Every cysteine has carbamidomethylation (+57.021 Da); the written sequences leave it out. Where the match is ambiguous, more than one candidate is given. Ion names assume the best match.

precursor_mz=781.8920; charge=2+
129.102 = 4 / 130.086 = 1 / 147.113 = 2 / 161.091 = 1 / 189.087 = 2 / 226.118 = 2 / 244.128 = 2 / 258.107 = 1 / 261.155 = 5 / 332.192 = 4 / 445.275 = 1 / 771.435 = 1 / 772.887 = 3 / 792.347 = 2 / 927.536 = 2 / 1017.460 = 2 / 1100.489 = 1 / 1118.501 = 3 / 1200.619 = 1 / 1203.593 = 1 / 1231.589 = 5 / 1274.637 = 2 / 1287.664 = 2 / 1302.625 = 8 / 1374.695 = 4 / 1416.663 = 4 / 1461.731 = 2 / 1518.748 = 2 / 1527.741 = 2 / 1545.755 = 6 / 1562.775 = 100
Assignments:
  147.113 y_1
  261.155 y_2
  332.192 y_3
  445.275 y_4
  771.435 y_7
  927.536 y_8
  1287.664 y_12
  1374.695 y_13
  1461.731 y_14
  189.087 b_2
  792.347 b_8
  1017.460 b_10
  1118.501 b_11
  1231.589 b_12
  1302.625 b_13
  1416.663 b_14
  129.102 y_1-H2O
  130.086 y_1-NH3
  244.128 y_2-NH3
  258.107 b_3-H2O
  1100.489 b_11-H2O
  161.091 a_2
  1203.593 a_12
  1274.637 a_13
  772.887 parent-H2O(2+)
  1562.775 parent
Best candidate: TSSSSADRPQTLANK (0.99)
Calculated monoisotopic mass: 1561.7696 Da
Cleavages seen: 10 of 14

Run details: Material from Arabidopsis thaliana was analysed. Proximity labeling (TurboID) was used to identify proteins near the glutaredoxin-like protein ROXY9/CEPD in Arabidopsis roots, to understand how CEPDs activate nitrogen starvation response genes through TGA1/TGA4 transcription factors. Roots from UBQ10:HA2-TurboID-ROXY9 lines (cepd quadruple mutant background) and a UBQ10:HA2-TurboID control line, grown under full-nutrition or full-to-low nitrogen transfer regimes, were biotin-labeled in 4 independent experiments. The enzyme used for digestion was trypsin. Tandem mass spectra were obtained on Q Exactive HF. Note that fragments of known charge are reported as if singly charged.